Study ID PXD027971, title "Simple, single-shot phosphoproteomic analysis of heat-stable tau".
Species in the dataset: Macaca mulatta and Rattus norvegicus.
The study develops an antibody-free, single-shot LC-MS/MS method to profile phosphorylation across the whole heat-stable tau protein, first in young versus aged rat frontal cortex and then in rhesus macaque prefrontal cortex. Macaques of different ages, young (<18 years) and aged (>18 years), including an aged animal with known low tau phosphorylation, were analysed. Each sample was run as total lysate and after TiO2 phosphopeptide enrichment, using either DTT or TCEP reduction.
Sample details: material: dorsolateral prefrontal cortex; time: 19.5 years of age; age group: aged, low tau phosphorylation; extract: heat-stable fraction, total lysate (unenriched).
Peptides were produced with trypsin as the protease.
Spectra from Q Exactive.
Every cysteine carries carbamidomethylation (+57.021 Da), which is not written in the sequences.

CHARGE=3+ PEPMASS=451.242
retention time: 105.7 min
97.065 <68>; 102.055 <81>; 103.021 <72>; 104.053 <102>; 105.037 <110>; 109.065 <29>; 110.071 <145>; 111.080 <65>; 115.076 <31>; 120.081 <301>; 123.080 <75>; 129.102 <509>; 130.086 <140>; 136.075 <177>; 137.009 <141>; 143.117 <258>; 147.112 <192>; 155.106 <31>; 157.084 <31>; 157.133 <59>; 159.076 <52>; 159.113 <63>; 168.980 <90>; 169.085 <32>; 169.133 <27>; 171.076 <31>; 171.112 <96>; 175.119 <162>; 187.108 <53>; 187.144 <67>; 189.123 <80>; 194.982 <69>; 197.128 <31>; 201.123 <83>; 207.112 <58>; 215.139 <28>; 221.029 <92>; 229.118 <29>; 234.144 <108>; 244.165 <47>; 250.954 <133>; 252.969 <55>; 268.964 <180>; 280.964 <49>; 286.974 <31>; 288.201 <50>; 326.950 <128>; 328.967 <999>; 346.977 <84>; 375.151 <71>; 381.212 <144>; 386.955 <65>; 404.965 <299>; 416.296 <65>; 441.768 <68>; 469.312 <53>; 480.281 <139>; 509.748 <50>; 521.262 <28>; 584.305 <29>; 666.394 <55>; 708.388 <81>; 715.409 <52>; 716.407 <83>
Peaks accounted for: [(147.112, "y1 +K"), (234.144, "y2 +S"), (381.212, "y3 +F"), (480.281, "y4 +V"), (708.388, "y6 +DI"), (171.112, "b2 +AV"), (129.102, "y1-H2O"), (130.086, "y1-NH3"), (143.117, "a2"), (244.165, "a3"), (375.151, "internal TGTD"), (120.081, "imm(F)")]
Hits: {"AVTGTDVDIVFSK": "99%"}
Modified residues: none
Elemental formula: C60H98N14O21
Calculated mass: 1350.7031 Da
Matched intensity: 30%
Measured neutral mass: 1350.704 Da
Residues the ladder does not order: A1-V2, T3-V7, D8-I9